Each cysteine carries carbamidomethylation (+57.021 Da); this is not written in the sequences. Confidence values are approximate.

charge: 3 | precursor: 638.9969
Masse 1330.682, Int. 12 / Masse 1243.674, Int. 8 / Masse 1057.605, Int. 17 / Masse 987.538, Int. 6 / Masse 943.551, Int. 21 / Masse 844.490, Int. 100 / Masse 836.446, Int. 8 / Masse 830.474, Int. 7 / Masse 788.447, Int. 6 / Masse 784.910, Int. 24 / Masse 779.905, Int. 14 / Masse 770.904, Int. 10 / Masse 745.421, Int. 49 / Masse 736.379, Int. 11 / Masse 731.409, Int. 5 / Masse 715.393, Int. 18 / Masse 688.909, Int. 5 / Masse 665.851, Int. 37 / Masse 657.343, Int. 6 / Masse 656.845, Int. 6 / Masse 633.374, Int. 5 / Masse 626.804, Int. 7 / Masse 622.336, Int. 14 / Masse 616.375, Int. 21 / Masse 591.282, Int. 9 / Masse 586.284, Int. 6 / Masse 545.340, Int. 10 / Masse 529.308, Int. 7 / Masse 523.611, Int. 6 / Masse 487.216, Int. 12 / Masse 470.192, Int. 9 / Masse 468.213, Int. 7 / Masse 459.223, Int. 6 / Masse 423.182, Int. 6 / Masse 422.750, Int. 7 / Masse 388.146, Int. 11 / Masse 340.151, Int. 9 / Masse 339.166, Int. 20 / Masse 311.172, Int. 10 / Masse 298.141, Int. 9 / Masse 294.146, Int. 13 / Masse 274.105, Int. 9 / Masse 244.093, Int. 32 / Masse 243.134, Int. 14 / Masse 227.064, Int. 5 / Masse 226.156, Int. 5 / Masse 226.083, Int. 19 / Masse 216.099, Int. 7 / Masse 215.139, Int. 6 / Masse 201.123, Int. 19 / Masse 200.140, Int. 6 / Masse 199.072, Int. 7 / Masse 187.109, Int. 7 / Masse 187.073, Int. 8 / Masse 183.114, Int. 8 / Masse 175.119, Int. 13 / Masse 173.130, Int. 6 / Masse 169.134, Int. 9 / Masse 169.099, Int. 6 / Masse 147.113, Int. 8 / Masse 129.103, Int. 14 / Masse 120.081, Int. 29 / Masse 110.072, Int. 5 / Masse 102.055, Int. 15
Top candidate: unidentified

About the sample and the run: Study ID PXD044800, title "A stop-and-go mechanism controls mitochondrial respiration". The sample derives from Saccharomyces cerevisiae. The protease here was trypsin. These spectra were measured on Orbitrap Exploris 480.